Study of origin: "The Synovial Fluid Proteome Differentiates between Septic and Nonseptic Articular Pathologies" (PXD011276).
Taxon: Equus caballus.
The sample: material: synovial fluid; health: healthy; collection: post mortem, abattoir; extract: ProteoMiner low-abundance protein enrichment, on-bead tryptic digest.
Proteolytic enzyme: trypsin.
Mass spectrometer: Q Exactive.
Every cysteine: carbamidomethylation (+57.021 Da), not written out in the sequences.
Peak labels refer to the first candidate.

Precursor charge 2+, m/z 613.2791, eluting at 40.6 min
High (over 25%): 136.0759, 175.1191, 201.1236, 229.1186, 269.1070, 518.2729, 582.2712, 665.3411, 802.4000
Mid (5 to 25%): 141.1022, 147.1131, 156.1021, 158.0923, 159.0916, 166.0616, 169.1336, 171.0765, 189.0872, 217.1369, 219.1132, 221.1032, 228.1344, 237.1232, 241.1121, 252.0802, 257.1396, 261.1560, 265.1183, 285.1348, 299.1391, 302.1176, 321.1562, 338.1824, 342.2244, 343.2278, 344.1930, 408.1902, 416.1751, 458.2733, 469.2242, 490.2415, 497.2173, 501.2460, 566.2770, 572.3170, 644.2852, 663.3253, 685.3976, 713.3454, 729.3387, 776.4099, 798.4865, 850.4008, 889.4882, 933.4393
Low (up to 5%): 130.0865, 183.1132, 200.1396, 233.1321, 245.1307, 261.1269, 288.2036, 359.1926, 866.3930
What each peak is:
ion	m/z
y1 +R	175.1191
y2 +Y	338.1824
y3 +M	469.2242
y4 +P[Oxidation]	582.2712
y5 +F	729.3387
y6 +H	866.3930
b2 +N[Deamidated]I	229.1186
b4 +MH	497.2173
b5 +F	644.2852
y1-NH3	158.0923
y2-NH3	321.1562
a2	201.1236
internal MHF	416.1751
Imm-Y	136.0759
Peptide call: N[Deamidated]IMHFP[Oxidation]MYR
Probability: 0.75
Competing matches: N[Deamidated]IMHFPM[Oxidation]YR [0.20]
Localization is not certain.
From protein: Clusterin (CLU, Q29482) | Precursor neutral mass: 1224.544 Da